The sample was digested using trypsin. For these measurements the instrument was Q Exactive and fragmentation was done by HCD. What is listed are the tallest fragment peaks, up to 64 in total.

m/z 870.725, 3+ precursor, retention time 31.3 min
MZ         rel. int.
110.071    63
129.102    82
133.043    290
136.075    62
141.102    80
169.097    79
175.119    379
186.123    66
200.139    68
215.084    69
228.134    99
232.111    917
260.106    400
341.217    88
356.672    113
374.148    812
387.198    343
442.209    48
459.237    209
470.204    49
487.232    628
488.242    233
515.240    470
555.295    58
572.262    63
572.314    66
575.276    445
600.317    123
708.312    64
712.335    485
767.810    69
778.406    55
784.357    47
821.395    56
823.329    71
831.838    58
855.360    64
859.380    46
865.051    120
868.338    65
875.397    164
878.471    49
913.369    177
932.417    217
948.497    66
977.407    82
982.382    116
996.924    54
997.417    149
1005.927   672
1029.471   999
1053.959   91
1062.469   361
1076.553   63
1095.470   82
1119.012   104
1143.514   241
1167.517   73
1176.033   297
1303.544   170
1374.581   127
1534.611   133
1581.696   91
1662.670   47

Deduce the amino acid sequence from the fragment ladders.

The precursor appears at m/z 870.725 with charge 3+; its neutral mass is 2609.153 Da.

Take water plus a proton (19.018) as the start and read the y series from the C-terminus:
y1 175.119: +156.101 = R
y3 387.198: +212.079 = possibly D + P
y4 488.242: +101.044 = T
y5 575.276: +87.034 = S
y6 712.335: +137.059 = H
y7 875.397: +163.062 = Y
y8 932.417: +57.020 = G
y9 1029.471: +97.054 = P
y10 1143.514: +114.043 = N
y11 1303.544: +160.030 = C(+57.02)
y12 1374.581: +71.037 = A
y13 1534.611: +160.030 = C(+57.02)
y14 1662.670: +128.059 = Q
Delta (MH+ - last y): 947.49 = an unread stretch

Take a proton (1.007) as the start and read the b series from the N-terminus:
b2 260.106: +259.099 = possibly C(+57.02) + V, or M + Q
b3 374.148: +114.042 = N
b4 487.232: +113.084 = L/I
b5 600.317: +113.085 = L/I
b(n) 948.497: +348.180 = an unread stretch
b(n) 1076.553: +128.056 = Q
b(n) 1581.696: +505.143 = an unread stretch

Sequence with mass gaps: (259.099 Da)NLL(348.180 Da)QC[Carbamidomethyl]AC[Carbamidomethyl]NPGYHST(212.079 Da)R. Mass does not tell L from I, so L stands for either.

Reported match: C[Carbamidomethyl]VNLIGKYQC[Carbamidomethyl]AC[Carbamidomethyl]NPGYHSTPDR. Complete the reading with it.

259.099 Da is C[Carbamidomethyl]V, whose residues add up to 259.099.
348.180 Da is GKY, whose residues add up to 348.180.
212.079 Da is PD, whose residues add up to 212.080.
The peptide's calculated mass is 2609.157 Da.

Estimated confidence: 0.99
Matched peaks: {"110.07": "imm. H", "133.04": "a1+", "136.08": "imm. Y", "175.12": "y1+", "186.12": "int(GK)", "200.14": "int(NL-CO)", "228.13": "int(NL)", "232.11": "a2+", "260.11": "b2+", "341.22": "int(NLI)", "356.67": "y6++", "374.15": "b3+", "387.20": "y3+", "459.24": "a4+", "470.20": "b4-NH3+", "487.23": "b4+", "488.24": "y4+", "515.24": "y9++", "572.26": "y10++", "575.28": "y5+", "600.32": "b5+", "712.34": "y6+", "767.81": "y13++", "784.36": "y20+++", "823.33": "y14-NH3++", "831.84": "y14++", "859.38": "b15-H2O++", "865.05": "precursor-NH3+++", "875.40": "y7+", "913.37": "y15++", "932.42": "y8+", "948.50": "b8+", "996.92": "y17-H2O++", "997.42": "y17-NH3++", "1005.93": "y17++", "1029.47": "y9+", "1053.96": "y18-NH3++", "1062.47": "y18++", "1076.55": "b9+", "1119.01": "y19++", "1143.51": "y10+", "1167.52": "y20-NH3++", "1176.03": "y20++", "1303.54": "y11+", "1374.58": "y12+", "1534.61": "y13+", "1581.70": "b13+", "1662.67": "y14+"}